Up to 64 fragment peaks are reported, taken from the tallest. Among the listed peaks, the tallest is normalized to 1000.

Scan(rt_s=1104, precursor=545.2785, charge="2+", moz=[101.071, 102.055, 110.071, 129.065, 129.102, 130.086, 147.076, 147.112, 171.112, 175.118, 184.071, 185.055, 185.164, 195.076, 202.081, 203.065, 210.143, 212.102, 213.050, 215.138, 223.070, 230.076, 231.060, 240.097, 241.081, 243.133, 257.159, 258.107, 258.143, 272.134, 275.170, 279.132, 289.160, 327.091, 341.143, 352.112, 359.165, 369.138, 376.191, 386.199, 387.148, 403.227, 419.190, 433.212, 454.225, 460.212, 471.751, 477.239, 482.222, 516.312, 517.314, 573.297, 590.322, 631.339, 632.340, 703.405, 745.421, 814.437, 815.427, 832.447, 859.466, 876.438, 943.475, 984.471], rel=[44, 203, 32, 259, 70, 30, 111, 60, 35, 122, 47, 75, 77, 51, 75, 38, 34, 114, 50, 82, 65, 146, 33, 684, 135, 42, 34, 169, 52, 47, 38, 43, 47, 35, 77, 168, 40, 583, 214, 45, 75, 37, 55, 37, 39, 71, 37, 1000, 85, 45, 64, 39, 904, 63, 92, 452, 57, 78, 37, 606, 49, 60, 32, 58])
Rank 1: EQELITSNR, probability 99%
Modifications: none | Error: -3.4 ppm | Matched intensity: 71% | Backbone bonds with an ion: 7 of 8 | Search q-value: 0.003 | From protein: Rootletin-like isoform X1 (LOC116290534, A0A6P8HCS5) | Precursor neutral mass: 1088.542 Da | Cleavage: one end was not made by the enzyme | Residues the ladder does not order: E1-Q2
Fragment assignments: imm. Q 101.071 | a1+ 102.055 | y1+ 175.118 | int. SN-H2O 184.071 | int. SN 202.081 | int. IT 215.138 | b2-H2O+ 240.097 | b2-NH3+ 241.081 | int. EL 243.133 | b2+ 258.107 | y2-NH3+ 272.134 | y2+ 289.160 | y3-NH3+ 359.165 | b3-H2O+ 369.138 | y3+ 376.191 | b3+ 387.148 | y4-NH3+ 460.212 | y8-H2O++ 471.751 | y4+ 477.239 | b4-H2O+ 482.222 | y5-NH3+ 573.297 | y5+ 590.322 | y6+ 703.405 | y7-H2O+ 814.437 | y7-NH3+ 815.427 | y7+ 832.447 | y8-NH3+ 943.475

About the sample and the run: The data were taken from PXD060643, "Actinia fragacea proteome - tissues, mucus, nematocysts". Species: Actinia fragacea. Experimental condition: extract: SDT buffer protein extract, trypsin digest. The peptides result from digestion with trypsin. Instrument = Q Exactive HF; fragmentation = HCD.